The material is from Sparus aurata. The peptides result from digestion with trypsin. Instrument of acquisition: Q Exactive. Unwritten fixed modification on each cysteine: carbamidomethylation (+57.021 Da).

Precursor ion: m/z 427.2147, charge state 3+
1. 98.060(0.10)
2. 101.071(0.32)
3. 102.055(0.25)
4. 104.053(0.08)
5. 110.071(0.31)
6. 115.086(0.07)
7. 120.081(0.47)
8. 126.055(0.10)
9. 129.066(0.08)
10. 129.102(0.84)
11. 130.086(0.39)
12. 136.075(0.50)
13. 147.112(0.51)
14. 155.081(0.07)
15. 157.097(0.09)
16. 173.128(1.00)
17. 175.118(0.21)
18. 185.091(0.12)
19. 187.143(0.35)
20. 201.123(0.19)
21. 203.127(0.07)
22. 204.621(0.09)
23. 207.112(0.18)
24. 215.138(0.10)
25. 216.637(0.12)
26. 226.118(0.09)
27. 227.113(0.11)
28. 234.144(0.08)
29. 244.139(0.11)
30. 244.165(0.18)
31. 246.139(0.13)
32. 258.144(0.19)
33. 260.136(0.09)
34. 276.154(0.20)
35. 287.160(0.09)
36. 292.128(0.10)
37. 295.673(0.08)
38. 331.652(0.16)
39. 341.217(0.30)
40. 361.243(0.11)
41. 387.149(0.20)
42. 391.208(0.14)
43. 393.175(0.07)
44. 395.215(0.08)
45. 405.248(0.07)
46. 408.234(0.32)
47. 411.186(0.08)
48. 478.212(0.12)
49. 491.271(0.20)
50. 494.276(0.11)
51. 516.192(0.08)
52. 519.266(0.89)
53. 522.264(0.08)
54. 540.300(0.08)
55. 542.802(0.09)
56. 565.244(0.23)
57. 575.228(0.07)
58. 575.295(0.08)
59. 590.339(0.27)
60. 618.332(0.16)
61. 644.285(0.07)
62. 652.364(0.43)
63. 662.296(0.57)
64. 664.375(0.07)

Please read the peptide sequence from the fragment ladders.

From precursor m/z 427.2147 and charge 3+, the neutral mass comes to 1278.622 Da.

From a start of water plus a proton (19.018), the y ions read from the C-terminal end:
y1 147.112: +128.094 = K
y2 276.154: +129.042 = E
y4 478.212: +202.058 = a gap, perhaps A + M, or D + S
y5 565.244: +87.032 = S
y6 662.296: +97.052 = P
Intact peptide (MH+) less the final y ion: 617.33 = an unread stretch

b series read N-terminus first; origin at a proton (1.007):
b2 244.139: +243.132 = a gap, perhaps D + K, or R + S
b3 391.208: +147.069 = F
b4 519.266: +128.058 = Q
b5 618.332: +99.066 = V

Partial sequence: [243.132 Da]FQVPS[202.058 Da]EK.

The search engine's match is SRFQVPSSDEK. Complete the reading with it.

243.132: SR, 243.133 by calculation
202.058: SD, 202.059 by calculation
Total: 1278.620 Da calculated, 1278.622 Da from the precursor.

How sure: confident
Assignments:
imm Q	101.071
imm E	102.055
imm F	120.081
y1-18	129.102
y1-17	130.086
y1	147.112
b2-17	227.113
b2	244.139
y2-18	258.144
b4(2+)	260.136
y2	276.154
y6(2+)	331.652
internal-PSSD	387.149
b3	391.208
y4	478.212
a4	491.271
internal-PSSDE	516.192
b4	519.266
y5	565.244
a5	590.339
b5	618.332
y6-18	644.285
y6	662.296